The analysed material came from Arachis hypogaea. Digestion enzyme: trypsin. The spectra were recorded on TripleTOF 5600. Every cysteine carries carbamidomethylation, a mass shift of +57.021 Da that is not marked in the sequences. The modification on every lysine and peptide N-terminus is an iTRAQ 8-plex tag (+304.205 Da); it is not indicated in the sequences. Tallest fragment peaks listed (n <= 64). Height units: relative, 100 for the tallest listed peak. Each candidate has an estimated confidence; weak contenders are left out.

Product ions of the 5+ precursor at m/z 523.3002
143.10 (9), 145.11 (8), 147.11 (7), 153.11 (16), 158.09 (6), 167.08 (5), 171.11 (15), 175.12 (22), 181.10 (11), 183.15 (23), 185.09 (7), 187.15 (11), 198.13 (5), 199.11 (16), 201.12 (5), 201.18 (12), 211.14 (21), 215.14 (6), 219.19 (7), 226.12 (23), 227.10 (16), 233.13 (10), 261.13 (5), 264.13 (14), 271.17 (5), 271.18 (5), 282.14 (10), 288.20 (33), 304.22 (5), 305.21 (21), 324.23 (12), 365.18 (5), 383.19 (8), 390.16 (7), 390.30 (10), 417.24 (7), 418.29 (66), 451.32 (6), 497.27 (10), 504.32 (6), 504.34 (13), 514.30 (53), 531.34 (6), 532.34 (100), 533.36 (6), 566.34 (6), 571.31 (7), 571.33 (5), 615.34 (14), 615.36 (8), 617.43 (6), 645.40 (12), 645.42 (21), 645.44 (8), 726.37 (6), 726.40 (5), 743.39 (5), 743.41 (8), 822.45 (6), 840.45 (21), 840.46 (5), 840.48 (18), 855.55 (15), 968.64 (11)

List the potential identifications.
LNLPILPTTTIGSFPQTPELR [confident, 99%]

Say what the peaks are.
y_1 175.12, y_2 288.20, y_3 417.24, y_4 514.30, y_5 615.34, y_6 743.41, y_7 840.46, b_1 418.29, b_2 532.34, b_3 645.42, b_5 855.55, b_6 968.64, y_1-NH3 158.09, y_2-NH3 271.17, y_4-NH3 497.27, y_6-NH3 726.37, y_7-H2O 822.45, a_1 390.30, a_2 504.34, a_3 617.43, int(IG) 171.11, int(LP-CO) 183.15, int(TI-CO) 187.15, int(PT) 199.11, int(LP) 211.14, int(TI) 215.14, int(PQ) 226.12, int(PE) 227.10, tag ion 305.21